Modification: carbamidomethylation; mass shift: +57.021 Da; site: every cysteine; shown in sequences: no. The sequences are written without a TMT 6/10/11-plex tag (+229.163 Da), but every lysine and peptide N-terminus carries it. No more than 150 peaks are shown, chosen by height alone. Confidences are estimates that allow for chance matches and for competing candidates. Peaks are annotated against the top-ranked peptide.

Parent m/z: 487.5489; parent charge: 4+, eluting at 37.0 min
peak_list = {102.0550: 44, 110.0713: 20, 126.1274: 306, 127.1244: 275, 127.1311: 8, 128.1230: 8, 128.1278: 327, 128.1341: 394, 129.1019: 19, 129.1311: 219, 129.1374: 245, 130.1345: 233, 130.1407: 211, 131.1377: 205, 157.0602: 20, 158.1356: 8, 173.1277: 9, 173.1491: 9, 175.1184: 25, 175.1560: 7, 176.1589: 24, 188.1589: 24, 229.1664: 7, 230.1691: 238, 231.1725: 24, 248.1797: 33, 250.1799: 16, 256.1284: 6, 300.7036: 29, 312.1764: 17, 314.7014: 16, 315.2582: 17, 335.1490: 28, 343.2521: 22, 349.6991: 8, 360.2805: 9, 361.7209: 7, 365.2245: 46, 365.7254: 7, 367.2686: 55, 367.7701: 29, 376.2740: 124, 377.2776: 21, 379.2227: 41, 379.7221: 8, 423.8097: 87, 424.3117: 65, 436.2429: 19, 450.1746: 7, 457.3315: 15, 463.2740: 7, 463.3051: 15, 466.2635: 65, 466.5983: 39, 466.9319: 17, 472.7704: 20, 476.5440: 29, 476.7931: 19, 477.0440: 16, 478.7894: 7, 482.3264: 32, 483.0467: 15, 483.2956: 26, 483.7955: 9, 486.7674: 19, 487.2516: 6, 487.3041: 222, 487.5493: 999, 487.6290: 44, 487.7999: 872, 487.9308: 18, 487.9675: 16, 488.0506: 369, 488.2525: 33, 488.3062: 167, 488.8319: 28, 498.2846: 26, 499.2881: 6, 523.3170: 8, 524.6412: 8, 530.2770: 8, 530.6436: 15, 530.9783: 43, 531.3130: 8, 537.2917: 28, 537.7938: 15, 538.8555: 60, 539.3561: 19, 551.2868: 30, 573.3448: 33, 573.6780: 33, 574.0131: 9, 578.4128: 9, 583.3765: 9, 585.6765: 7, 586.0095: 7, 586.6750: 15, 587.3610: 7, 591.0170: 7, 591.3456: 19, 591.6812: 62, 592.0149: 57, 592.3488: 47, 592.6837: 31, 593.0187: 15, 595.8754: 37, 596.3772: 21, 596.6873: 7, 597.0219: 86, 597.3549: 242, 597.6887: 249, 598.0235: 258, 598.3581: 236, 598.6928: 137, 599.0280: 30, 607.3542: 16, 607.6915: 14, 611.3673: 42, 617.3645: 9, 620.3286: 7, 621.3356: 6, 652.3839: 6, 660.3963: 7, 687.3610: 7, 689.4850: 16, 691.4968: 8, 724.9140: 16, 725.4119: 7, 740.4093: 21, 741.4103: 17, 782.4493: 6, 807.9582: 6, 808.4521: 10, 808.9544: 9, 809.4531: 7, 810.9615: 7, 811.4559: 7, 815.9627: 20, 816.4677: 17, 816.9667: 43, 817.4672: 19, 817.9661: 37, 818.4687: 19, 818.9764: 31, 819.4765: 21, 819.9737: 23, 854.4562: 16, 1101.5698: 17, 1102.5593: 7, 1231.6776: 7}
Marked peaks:
376.2740 → y1+
367.2686 → y2++
423.8097 → y3++
538.8555 → y5++
595.8754 → y6++
660.3963 → y7++
724.9140 → y8++
343.2521 → b1+
250.1799 → b2++
314.7014 → b3++
379.2227 → b4++
436.2429 → b5++
1101.5698 → b7+
551.2868 → b7++
524.6412 → b9+++
587.3610 → y6-NH3++
482.3264 → b2-NH3+
611.3673 → b3-NH3+
740.4093 → b4-NH3+
854.4562 → b5-NH3+
315.2582 → a1+
483.0467 → p-H2O++++
483.2956 → p-NH3++++
487.5493 → p++++
102.0550 → imm(E)
230.1691 → cleaved tag
126.1274 → tag reporter
127.1244 → tag reporter
127.1311 → tag reporter
128.1230 → tag reporter
128.1278 → tag reporter
128.1341 → tag reporter
129.1311 → tag reporter
129.1374 → tag reporter
130.1345 → tag reporter
130.1407 → tag reporter
131.1377 → tag reporter
231.1725 → cleaved tag iso1
367.7701 → y2++ iso1
377.2776 → y1+ iso1
379.7221 → b4++ iso1
424.3117 → y3++ iso1
487.7999 → p++++ iso1
488.0506 → p++++ iso2
488.3062 → p++++ iso3
539.3561 → y5++ iso1
596.3772 → y6++ iso1
725.4119 → y8++ iso1
741.4103 → b4-NH3+ iso1
Peptide call: LREENTELKK, 99%
Modified residues: only the fixed ones
Matched intensity: 66%
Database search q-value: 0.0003
Protein's organism: Mus musculus

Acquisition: Derived from Mus musculus. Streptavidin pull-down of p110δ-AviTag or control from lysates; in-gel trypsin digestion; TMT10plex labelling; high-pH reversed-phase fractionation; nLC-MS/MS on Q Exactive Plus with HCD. Experimental condition: material: CD4+ T cell blasts; extract: streptavidin affinity purification; mixed: p110δ-AviTag vs control pull-down, unstimulated vs TCR-stimulated. enzyme=trypsin. Note that the data were acquired on Q Exactive Plus with HCD fragmentation.